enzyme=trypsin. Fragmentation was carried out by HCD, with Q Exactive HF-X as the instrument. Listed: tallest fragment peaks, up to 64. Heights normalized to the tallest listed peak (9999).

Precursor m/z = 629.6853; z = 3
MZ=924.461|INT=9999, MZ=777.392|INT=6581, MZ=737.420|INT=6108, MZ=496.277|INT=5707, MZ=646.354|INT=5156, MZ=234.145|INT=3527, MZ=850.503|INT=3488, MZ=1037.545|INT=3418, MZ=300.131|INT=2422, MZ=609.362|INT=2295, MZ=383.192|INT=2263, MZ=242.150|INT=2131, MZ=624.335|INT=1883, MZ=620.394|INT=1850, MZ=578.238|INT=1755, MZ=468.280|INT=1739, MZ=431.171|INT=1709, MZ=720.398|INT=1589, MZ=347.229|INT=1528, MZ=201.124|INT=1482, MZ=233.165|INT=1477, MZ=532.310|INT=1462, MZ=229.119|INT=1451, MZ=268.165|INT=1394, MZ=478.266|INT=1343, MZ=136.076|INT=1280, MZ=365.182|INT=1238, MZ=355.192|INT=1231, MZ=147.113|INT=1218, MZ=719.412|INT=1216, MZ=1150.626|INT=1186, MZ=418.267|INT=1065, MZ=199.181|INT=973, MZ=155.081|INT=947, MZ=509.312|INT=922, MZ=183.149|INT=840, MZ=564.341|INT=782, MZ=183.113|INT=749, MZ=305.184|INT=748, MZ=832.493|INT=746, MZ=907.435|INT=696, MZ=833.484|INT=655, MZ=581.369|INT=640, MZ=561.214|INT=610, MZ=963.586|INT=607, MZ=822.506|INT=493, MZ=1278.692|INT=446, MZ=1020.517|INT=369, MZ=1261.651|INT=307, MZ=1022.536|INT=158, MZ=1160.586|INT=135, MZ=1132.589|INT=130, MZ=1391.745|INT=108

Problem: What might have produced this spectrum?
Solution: IDGPLLQILFMNNAISK
Match probability: 0.99
Competing matches: none found

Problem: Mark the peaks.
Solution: y1 (147.113), internal GP (155.081), a2 (201.124), b2 (229.119), y2 (234.145), internal LQ (242.150), internal GPL (268.165), internal NNA (300.131), y3 (347.229), b4-H2O (365.182), b4 (383.192), y4 (418.267), internal MNNA (431.171), a5 (468.280), b5-H2O (478.266), b5 (496.277), y5 (532.310), a6 (581.369), b6 (609.362), y6 (646.354), b7-H2O (719.412), b7-NH3 (720.398), b7 (737.420), y7 (777.392), a8 (822.506), b8-H2O (832.493), b8-NH3 (833.484), b8 (850.503), y8-NH3 (907.435), y8 (924.461), b9 (963.586), y9-NH3 (1020.517), y9 (1037.545), y10 (1150.626), y11-NH3 (1261.651), y11 (1278.692)

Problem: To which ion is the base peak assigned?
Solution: The peak at m/z 924.461 belongs to y8, i.e. the last 8 residues (FMNNAISK), charge 1+.

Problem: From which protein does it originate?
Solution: Zinc finger CCHC domain-containing protein 8 (Zcchc8, Q9CYA6), residues 93 to 109.

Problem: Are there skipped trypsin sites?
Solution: No.